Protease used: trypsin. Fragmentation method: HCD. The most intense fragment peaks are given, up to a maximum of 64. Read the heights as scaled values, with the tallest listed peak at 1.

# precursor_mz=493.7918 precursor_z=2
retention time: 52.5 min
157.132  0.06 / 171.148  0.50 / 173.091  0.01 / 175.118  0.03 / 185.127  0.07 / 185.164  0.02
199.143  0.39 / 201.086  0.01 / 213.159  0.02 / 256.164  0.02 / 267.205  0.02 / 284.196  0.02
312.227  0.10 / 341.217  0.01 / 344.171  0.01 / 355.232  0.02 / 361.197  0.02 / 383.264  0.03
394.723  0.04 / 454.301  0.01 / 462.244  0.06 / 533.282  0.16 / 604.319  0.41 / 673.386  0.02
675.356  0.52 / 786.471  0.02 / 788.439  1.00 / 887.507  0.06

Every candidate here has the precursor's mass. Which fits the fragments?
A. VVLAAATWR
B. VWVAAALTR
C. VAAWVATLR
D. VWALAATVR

(A)

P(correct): 99%
Assignments: y7 = 788.439, y6 = 675.356, a2 = 171.148, y5 = 604.319, b2 = 199.143, y4 = 533.282, b3 = 312.227, internal LA = 185.127, y3 = 462.244, y8 = 887.507, internal LA-CO = 157.132, y7++ = 394.723, b4 = 383.264, y1 = 175.118, internal VLA = 284.196, internal LAA = 256.164, internal VL-CO = 185.164, y2 = 361.197, internal VLAA = 355.232, internal VL = 213.159, internal AT = 173.091, y2-NH3 = 344.171, b5 = 454.301